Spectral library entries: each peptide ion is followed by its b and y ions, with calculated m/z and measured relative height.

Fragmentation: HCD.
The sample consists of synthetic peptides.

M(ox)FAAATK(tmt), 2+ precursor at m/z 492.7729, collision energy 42
```text
#1 295.111 = 1000 b2
#2 366.148 = 730 b3
#3 376.276 = 670 y1
#4 437.185 = 30 b4
#5 477.323 = 880 y2
#6 548.361 = 870 y3
#7 619.398 = 880 y4
#8 690.435 = 690 y5
#9 837.503 = 80 y6
```

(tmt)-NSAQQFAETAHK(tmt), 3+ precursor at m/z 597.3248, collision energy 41
```text
#1 257.171 = 560 y2++
#2 292.690 = 90 y3++
#3 343.213 = 60 y4++
#4 344.213 = 140 b1
#5 376.276 = 980 y1
#6 407.735 = 20 y5++
#7 431.245 = 430 b2
#8 443.253 = 30 y6++
#9 502.282 = 1000 b3
#10 513.335 = 780 y2
#11 584.372 = 340 y3
#12 630.341 = 890 b4
#13 685.419 = 280 y4
#14 758.399 = 940 b5
#15 814.462 = 160 y5
#16 885.499 = 160 y6
#17 905.468 = 190 b6
#18 976.505 = 110 b7
#19 1032.568 = 50 y7
#20 1105.548 = 70 b8
#21 1206.595 = 20 b9
#22 1277.632 = 10 b10
```

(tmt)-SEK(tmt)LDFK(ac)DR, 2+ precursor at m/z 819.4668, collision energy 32
```text
#1 175.119 = 680 y1
#2 290.146 = 40 y2
#3 317.202 = 50 b1
#4 446.245 = 90 b2
#5 458.797 = 20 b4++
#6 460.251 = 50 y3
#7 516.310 = 240 b5++
#8 589.845 = 20 b6++
#9 596.848 = 120 y7++
#10 607.320 = 1000 y4
#11 661.369 = 40 y8++
#12 674.897 = 70 b7++
#13 722.347 = 70 y5
#14 732.411 = 410 b8++
#15 803.503 = 90 b3
#16 835.431 = 50 y6
#17 916.587 = 50 b4
#18 1031.614 = 470 b5
#19 1178.682 = 20 b6
#20 1192.689 = 50 y7
#21 1321.731 = 20 y8
#22 1348.788 = 20 b7
#23 1463.815 = 220 b8
```

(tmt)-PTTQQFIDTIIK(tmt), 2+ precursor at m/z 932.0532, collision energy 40
```text
#1 327.223 = 20 b1
#2 376.276 = 1000 y1
#3 428.271 = 360 b2
#4 489.360 = 530 y2
#5 529.318 = 330 b3
#6 602.444 = 160 y3
#7 657.377 = 430 b4
#8 703.492 = 340 y4
#9 785.435 = 640 b5
#10 818.518 = 190 y5
#11 931.603 = 100 y6
#12 932.504 = 510 b6
#13 1045.588 = 110 b7
#14 1078.671 = 90 y7
#15 1160.615 = 350 b8
#16 1261.663 = 120 b9
```

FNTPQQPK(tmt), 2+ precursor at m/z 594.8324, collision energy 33
```text
#1 262.119 = 270 b2
#2 363.166 = 90 b3
#3 376.276 = 140 y1
#4 413.753 = 360 y5++
#5 464.277 = 90 y6++
#6 473.328 = 1000 y2
#7 601.387 = 260 y3
#8 729.446 = 40 y4
#9 826.498 = 350 y5
#10 927.546 = 20 y6
```

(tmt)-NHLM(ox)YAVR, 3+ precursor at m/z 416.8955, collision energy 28
```text
#1 175.119 = 120 y1
#2 241.140 = 360 b2++
#3 274.187 = 50 y2
#4 297.682 = 310 b3++
#5 328.165 = 20 y5++
#6 344.213 = 200 b1
#7 345.224 = 190 y3
#8 371.199 = 230 b4++
#9 384.707 = 70 y6++
#10 452.731 = 80 b5++
#11 481.272 = 1000 b2
#12 488.250 = 50 b6++
#13 508.288 = 520 y4
#14 594.356 = 50 b3
#15 655.323 = 220 y5
#16 768.407 = 30 y6
```

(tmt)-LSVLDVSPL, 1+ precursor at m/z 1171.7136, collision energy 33
```text
#1 229.155 = 50 y2
#2 316.187 = 20 y3
#3 343.254 = 140 b1
#4 430.286 = 210 b2
#5 529.355 = 270 b3
#6 642.439 = 180 b4
#7 757.466 = 1000 b5
#8 856.534 = 310 b6
#9 943.566 = 320 b7
```

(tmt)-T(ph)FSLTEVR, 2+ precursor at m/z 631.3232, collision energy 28
```text
#1 175.119 = 400 y1
#2 274.187 = 1000 y2
#3 403.230 = 40 y3
#4 411.184 = 370 b1
#5 504.278 = 120 y4
#6 558.253 = 50 b2
#7 617.362 = 90 y5
#8 645.285 = 40 b3
#9 704.394 = 140 y6
#10 758.369 = 40 b4
#11 851.462 = 340 y7
#12 859.416 = 30 b5
#13 988.459 = 330 b6
#14 1087.527 = 80 b7
```

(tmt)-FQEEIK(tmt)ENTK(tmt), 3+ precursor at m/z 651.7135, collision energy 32
```text
#1 376.276 = 375 y1
#2 377.239 = 500 b1
#3 477.323 = 250 y2
#4 505.297 = 250 b2
#5 539.337 = 500 y5++
#6 591.366 = 500 y3
#7 595.879 = 875 y6++
#8 617.366 = 625 b6++
#9 634.340 = 375 b3
#10 660.400 = 625 y7++
#11 681.887 = 625 b7++
#12 720.409 = 500 y4
#13 724.922 = 500 y8++
#14 738.909 = 375 b8++
#15 763.382 = 625 b4
#16 788.951 = 1000 y9++
#17 789.432 = 1000 b9++
#18 876.466 = 250 b5
```

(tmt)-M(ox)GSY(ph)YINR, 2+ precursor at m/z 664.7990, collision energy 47
```text
#1 175.119 = 1000 y1
#2 289.162 = 400 y2
#3 377.206 = 30 b1
#4 402.246 = 120 y3
#5 434.227 = 30 b2
#6 521.259 = 70 b3
#7 565.309 = 80 y4
#8 764.289 = 50 b4
#9 808.339 = 110 y5
#10 895.371 = 60 y6
#11 952.392 = 220 y7
```

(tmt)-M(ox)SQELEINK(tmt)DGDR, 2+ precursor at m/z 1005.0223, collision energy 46
```text
#1 175.119 = 910 y1
#2 290.146 = 40 y2
#3 347.167 = 1000 y3
#4 377.206 = 40 b1
#5 462.194 = 60 y4
#6 464.238 = 20 b2
#7 819.452 = 60 y5
#8 933.495 = 50 y6
#9 1046.579 = 110 y7
#10 1175.622 = 20 y8
#11 1288.706 = 50 y9
#12 1545.807 = 30 y11
#13 1632.839 = 30 y12
```